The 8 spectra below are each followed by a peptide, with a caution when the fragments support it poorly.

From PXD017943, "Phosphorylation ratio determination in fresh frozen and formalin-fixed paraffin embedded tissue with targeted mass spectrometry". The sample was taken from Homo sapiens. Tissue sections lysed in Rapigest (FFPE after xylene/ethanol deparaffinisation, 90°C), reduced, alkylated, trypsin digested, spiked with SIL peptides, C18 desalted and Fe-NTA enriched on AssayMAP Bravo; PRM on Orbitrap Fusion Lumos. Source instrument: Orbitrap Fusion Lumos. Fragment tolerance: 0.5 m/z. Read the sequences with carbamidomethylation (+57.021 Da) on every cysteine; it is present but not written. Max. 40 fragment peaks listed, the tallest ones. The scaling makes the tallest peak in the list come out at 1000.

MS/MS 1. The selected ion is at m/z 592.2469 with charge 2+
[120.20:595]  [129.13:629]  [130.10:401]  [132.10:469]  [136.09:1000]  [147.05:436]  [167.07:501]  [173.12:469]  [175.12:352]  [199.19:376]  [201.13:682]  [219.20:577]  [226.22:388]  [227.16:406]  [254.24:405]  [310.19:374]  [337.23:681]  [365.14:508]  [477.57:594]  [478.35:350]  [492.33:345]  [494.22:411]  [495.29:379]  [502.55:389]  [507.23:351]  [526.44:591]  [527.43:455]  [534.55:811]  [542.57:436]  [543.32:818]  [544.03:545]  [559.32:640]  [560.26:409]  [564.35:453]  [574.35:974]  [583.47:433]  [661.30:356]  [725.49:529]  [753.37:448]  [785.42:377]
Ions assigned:
y1+ +I 132.10
y2+ +S 219.20
b2-H2O+ 167.07
b8-H3PO4+ 753.37
prec-H3PO4++ 543.32
prec-H2O++ 583.47
Peptide matches:
1) SPSS(ph)PSVENSI (unlikely, 25%)
2) SPSSPS(ph)VENSI (unlikely, 25%)
3) S(ph)PSSPSVENSI (unlikely, 25%)
4) SPSSPSVENS(ph)I (unlikely, 5%)

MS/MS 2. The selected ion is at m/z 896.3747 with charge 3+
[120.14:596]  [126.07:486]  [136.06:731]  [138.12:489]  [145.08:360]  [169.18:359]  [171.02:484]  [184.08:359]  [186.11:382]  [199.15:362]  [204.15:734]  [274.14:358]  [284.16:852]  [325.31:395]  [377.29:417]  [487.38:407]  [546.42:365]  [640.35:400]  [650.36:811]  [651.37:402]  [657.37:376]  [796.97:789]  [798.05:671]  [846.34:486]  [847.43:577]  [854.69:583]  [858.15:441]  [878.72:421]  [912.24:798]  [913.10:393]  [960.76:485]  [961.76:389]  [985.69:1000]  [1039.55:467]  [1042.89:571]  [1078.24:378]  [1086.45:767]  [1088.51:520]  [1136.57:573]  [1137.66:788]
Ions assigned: -
Peptide matches: no reliable match

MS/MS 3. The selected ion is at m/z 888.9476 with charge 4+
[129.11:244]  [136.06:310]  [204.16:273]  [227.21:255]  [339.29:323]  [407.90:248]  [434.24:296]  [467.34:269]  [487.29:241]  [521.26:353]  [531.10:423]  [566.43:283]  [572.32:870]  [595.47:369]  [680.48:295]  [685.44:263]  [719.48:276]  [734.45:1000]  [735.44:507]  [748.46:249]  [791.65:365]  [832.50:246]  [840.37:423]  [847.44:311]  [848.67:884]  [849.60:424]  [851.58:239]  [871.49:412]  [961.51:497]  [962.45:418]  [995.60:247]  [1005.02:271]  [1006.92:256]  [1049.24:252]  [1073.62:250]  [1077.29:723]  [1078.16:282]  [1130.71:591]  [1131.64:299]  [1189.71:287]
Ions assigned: -
Peptide matches: no peptide assigned

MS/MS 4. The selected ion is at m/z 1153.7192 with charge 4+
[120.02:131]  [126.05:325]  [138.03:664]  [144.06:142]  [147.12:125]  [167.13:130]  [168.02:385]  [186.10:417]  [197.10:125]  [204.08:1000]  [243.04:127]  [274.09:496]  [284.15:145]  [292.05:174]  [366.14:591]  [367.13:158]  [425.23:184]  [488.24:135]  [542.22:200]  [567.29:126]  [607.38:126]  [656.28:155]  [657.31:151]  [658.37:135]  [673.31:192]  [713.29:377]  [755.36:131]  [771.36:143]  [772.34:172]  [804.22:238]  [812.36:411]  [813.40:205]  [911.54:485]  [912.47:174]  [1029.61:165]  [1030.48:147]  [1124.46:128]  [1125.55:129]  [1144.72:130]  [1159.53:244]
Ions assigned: -
Peptide matches: no reliable match

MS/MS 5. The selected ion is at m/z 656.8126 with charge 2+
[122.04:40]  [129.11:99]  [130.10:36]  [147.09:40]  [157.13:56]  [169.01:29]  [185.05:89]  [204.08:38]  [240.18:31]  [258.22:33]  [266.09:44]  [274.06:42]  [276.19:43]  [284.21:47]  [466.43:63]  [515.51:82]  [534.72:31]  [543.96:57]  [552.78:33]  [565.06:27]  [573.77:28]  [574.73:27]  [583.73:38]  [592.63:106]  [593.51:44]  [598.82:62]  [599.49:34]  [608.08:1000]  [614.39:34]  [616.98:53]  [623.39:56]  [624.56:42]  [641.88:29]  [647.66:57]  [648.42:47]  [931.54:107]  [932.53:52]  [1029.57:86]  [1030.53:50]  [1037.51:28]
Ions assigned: -
Peptide matches: no peptide assigned

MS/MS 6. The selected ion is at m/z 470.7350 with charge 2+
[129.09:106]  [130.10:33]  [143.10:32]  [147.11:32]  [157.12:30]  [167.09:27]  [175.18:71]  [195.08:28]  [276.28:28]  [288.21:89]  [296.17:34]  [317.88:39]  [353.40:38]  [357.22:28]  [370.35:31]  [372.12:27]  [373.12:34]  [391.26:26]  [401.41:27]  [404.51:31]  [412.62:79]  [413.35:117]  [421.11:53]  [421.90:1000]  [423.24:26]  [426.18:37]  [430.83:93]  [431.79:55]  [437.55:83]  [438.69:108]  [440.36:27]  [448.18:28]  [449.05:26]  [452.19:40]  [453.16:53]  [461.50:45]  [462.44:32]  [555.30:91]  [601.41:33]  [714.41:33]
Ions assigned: -
Peptide matches: no reliable match

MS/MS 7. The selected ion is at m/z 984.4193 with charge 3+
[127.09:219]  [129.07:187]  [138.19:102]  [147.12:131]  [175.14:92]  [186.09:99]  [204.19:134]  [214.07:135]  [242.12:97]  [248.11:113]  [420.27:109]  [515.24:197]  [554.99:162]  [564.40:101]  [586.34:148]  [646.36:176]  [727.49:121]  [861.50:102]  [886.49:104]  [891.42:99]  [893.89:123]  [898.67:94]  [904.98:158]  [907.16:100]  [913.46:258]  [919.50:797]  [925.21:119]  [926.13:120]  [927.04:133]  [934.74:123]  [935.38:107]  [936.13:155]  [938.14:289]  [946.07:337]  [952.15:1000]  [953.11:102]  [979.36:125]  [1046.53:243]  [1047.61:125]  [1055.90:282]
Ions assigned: -
Peptide matches: none found

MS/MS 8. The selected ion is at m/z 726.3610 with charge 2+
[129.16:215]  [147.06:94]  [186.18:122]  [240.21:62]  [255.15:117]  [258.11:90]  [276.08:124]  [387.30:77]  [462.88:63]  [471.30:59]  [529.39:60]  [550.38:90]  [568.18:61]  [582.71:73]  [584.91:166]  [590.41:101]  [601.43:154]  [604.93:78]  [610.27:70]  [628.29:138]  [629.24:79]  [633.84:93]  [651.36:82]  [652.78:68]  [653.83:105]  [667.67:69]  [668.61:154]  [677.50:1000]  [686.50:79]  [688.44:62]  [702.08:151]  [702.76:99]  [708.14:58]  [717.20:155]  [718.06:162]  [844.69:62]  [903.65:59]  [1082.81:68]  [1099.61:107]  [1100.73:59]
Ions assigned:
y1+ +K 147.06
y2+ +E 276.08
y5+ +PVE 601.43
y6+ +S 688.44
y8+ +SK 903.65
y10+ +PV 1099.61
y10++ 550.38
y11++ +S(ph) 633.84
b2+ +GK 186.18
y1-H2O+ 129.16
y2-H2O+ 258.11
y3-H2O+ 387.30
y11-H3PO4++ 584.91
b3-H3PO4+ 255.15
prec-H3PO4++ 677.50
prec-H2O++ 717.20
y10+ isotope 1100.73
Peptide matches:
1) GKS(ph)PVSKSPVEEK (confident, 99%)